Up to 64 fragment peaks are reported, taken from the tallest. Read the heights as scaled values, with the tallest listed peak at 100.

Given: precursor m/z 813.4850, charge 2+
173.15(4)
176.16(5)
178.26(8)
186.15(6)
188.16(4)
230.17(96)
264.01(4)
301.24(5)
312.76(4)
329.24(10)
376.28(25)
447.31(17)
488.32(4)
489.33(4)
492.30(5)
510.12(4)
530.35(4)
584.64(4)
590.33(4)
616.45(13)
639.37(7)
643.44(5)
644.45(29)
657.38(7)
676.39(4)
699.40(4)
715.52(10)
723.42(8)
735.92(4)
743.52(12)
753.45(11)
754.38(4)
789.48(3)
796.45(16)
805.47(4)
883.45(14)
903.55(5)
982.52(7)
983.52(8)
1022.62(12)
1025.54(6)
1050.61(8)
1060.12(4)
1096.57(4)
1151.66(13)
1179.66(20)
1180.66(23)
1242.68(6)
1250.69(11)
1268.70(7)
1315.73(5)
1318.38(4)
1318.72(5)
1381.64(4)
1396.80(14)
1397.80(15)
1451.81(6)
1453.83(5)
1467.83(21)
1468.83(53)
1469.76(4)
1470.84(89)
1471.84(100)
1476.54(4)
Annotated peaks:
m/z 376.28: y1 +K(tmt)
m/z 447.31: y2 +A
m/z 723.42: y4 +FE
m/z 883.45: y5 +C(cam)
m/z 982.52: y6 +V
m/z 644.45: b2 +(tmt)-GK(tmt)
m/z 743.52: b3 +V
m/z 903.55: b4 +C(cam)
m/z 1050.61: b5 +F
m/z 1179.66: b6 +E
m/z 590.33: b6^2+
m/z 1250.69: b7 +A
m/z 616.45: a2
m/z 715.52: a3
m/z 1022.62: a5
m/z 1151.66: a6
m/z 230.17: tag ion
m/z 983.52: y6 isotope
m/z 1180.66: b6 isotope
First choice: (tmt)-GK(tmt)VC(cam)FEAK(tmt)
Certainty: almost certain
Other possibilities: n/a
Monoisotopic mass: 1624.9579 Da
Precursor error: -1.5 ppm
Explained intensity: 40%
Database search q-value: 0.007
Observed mass: 1624.955 Da

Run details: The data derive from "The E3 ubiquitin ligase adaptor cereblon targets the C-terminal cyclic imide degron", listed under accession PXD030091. Species listed for the study: Homo sapiens and Bos taurus. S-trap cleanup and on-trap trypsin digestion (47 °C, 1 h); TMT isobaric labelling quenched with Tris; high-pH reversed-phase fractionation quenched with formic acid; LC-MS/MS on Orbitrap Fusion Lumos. The protease here was trypsin. Acquisition details: instrument Orbitrap Fusion Lumos, fragmentation HCD.